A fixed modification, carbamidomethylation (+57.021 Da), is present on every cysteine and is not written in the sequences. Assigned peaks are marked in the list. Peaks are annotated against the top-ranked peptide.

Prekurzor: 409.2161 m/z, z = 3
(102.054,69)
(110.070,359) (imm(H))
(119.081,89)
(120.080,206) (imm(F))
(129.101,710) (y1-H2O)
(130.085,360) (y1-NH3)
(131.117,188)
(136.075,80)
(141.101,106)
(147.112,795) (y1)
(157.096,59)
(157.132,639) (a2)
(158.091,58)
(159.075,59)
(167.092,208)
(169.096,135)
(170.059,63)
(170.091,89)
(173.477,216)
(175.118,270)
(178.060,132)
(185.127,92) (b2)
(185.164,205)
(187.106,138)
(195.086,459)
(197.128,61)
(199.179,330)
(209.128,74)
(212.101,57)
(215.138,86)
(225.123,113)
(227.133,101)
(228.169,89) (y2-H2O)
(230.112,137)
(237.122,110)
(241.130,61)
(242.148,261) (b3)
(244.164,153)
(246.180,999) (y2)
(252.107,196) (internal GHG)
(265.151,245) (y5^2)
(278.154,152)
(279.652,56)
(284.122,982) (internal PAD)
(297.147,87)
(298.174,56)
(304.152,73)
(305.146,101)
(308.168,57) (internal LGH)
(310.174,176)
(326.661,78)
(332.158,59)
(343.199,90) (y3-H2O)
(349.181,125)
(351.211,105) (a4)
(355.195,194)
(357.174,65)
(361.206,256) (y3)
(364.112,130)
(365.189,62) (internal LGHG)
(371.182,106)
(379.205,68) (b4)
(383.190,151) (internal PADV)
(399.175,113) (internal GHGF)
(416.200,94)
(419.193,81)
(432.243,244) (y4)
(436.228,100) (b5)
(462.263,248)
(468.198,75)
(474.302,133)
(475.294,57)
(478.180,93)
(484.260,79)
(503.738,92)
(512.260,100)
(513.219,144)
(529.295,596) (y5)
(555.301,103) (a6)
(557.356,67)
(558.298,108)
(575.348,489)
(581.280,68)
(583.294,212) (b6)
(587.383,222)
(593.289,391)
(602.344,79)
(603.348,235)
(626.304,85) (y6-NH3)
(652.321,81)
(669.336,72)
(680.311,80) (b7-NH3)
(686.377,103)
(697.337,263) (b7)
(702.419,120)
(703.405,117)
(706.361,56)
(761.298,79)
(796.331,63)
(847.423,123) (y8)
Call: ALGHGFNPADVK
Estimated probability: 99%
Formula: C55H84N16O16 | Monoisotopic mass: 1224.6251 Da | Precursor mass error: +1.1 ppm | Share of listed intensity explained: 49% | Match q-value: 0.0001 | Protein: Methanethiol oxidase (H4Q32_017369, A0ABQ8LWP1) | Location: 197-208 | Protein's organism: Labeo rohita | Observed mass: 1224.626 Da | Order taken from the database: A1-L2

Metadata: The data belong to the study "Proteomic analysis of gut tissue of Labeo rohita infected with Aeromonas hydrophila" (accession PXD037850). Taxonomy: Labeo rohita. Experimental condition: material: intestine tissue; treatment: vehicle (PBS injection); time: 48 hours post infection. Digestion protease: trypsin. Acquisition details: instrument Orbitrap Fusion, fragmentation HCD.